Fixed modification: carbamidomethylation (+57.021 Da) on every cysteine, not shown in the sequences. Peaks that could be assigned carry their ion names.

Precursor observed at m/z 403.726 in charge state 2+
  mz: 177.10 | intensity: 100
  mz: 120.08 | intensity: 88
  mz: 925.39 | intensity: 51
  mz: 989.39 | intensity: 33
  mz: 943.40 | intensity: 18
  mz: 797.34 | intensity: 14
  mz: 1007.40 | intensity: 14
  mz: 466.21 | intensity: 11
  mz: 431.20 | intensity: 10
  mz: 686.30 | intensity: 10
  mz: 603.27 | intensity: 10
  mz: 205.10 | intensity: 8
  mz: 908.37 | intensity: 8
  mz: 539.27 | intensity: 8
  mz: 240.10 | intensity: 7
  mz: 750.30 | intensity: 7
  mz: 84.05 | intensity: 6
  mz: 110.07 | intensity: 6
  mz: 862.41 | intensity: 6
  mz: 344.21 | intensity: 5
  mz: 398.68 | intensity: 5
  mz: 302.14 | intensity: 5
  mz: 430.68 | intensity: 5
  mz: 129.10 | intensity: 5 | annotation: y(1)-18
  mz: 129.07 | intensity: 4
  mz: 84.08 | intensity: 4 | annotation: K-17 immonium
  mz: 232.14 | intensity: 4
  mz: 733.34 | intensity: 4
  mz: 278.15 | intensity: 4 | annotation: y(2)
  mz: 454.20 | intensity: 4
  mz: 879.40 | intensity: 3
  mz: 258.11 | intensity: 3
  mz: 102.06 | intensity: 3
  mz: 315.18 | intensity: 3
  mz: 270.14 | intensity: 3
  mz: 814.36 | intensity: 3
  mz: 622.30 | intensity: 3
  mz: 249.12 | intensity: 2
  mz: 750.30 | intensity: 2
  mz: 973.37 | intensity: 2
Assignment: KITADMK [tentative]
Likely co-fragmented peptide: GFEQM[Oxidation]HSM[Oxidation]GR (3+, m/z 404.50): b(2) 205.10, y(2) 232.14, y(4) 466.21, y(5) 603.27, y(6) 750.30, y(8) 1007.40

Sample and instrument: Conditions of this sample: organism: Helicobacter pylori. Digestion was done with trypsin.